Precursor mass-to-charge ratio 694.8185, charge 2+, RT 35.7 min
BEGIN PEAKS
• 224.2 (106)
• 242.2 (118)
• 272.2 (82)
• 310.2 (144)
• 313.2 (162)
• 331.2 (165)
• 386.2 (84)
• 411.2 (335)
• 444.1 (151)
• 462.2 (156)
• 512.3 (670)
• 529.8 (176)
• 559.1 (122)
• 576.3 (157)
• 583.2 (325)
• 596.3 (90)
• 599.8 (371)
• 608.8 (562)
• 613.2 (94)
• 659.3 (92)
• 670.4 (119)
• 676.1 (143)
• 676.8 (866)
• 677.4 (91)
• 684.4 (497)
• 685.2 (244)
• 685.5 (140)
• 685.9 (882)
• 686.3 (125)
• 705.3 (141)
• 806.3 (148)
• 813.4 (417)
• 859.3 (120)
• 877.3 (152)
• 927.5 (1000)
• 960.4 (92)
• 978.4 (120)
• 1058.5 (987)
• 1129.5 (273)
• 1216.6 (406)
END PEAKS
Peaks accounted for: b3-18 242.2; y2 310.2; b4-18 313.2; b4 331.2; y3 411.2; b5-18 444.1; b5 462.2; y4 512.3; y9(2+) 529.8; b6 576.3; y5 583.2; y11-18(2+) 599.8; y11(2+) 608.8; y12(2+) 659.3; y6 684.4; y6 13C 685.2; parent-18(2+) 685.9; b7 705.3; b8 806.3; y7 813.4; b9-18 859.3; b9 877.3; y8 927.5; b10-18 960.4; b10 978.4; y9 1058.5; y10 1129.5; y11 1216.6
Rank 1: ATSAMNETATTYK
How sure: firm
Other candidates: nothing close
PTMs: none
Chemical formula: C57H93N15O23S
Calculated mass: 1387.6289 Da
Share of listed intensity explained: 81%
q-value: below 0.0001
Source protein: Uncharacterized protein (AB1Y20_023197, A0AB34JER7)
Order taken from the database: Y12-K13

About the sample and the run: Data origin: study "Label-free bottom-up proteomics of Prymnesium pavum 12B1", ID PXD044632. This sample is of Prymnesium parvum origin. Sample details: strain: 12B1; material: lyophilized cell pellet; extract: tryptic peptides (urea/SDS lysate). The digesting enzyme was trypsin. Mass spectrometer Orbitrap Fusion, fragmentation CID. MS2 resolution: low (0.5 m/z tolerance).